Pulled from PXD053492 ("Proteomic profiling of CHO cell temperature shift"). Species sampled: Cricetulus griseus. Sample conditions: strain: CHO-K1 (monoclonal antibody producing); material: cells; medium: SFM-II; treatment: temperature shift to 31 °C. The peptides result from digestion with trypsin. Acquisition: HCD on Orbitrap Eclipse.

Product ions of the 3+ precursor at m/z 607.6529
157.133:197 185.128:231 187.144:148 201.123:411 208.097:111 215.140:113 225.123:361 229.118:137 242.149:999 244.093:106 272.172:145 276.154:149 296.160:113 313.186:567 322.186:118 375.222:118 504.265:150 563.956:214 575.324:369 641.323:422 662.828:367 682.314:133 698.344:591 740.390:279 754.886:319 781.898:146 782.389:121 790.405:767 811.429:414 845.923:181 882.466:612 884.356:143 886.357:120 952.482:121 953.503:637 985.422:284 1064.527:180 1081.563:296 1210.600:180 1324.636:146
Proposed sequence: LQALANEQAAAVHEVEK (99%)
Mass error: -3.3 ppm; Intensity explained: 81%; Observed mass: 1819.937 Da
Peaks accounted for: 157.133 -> internal AL-CO; 185.128 -> internal AL; 201.123 -> internal EV-CO; 225.123 -> b2-NH3; 229.118 -> internal EV; 242.149 -> b2; 244.093 -> internal NE; 276.154 -> y2; 296.160 -> b3-NH3; 313.186 -> b3; 375.222 -> y3; 504.265 -> y4; 641.323 -> y5; 662.828 -> y12 2+; 698.344 -> y13 2+; 740.390 -> b7; 754.886 -> y14 2+; 781.898 -> y15-NH3 2+; 790.405 -> y15 2+; 811.429 -> y7; 845.923 -> y16-NH3 2+; 882.466 -> y8; 953.503 -> y9; 1064.527 -> b11-NH3; 1081.563 -> b11; 1210.600 -> y11; 1324.636 -> y12